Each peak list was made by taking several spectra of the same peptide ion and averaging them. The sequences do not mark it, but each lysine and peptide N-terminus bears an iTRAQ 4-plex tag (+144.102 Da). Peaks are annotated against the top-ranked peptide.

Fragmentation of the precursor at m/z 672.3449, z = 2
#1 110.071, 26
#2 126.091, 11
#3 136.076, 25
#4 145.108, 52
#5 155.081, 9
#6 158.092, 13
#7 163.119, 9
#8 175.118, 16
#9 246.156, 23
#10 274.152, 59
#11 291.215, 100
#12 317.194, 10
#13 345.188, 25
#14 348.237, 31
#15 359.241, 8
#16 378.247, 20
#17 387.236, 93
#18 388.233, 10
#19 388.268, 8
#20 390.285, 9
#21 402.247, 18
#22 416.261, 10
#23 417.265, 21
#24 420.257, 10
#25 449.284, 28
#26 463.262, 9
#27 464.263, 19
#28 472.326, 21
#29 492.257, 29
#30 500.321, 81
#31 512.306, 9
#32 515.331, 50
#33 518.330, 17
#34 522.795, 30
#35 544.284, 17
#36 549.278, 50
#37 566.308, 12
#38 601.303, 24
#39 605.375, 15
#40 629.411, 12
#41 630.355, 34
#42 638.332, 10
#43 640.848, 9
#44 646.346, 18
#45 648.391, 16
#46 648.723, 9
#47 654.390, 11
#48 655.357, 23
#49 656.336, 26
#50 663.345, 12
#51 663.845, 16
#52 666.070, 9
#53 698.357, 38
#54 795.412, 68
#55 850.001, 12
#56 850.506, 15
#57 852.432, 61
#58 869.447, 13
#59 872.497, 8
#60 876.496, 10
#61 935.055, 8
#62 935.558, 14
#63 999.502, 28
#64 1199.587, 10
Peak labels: 795.412 is y9, 852.432 is y10, 145.108 is whole tag, 549.278 is b4, 698.357 is y8, 492.257 is b3, 999.502 is y11, 345.188 is b2, 601.303 is y7, 464.263 is a3, 544.284 is y6, 175.118 is y1, 663.845 is p-H2O++ isotope, 158.092 is y1-NH3, 663.345 is p-H2O++, 317.194 is a2
First choice: AEFGPPGPGAGSR (confidence 98%)
Molecular formula: C56[13C]3H90N17[15N]O18 | Theoretical neutral mass: 1342.6751 Da | Matched intensity: 31% | Bond coverage: 7 of 12 | Order not shown by the fragments: A1-E2, P8-S12

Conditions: The sample under study is from Plasmodium falciparum. Fragment ions were generated by HCD.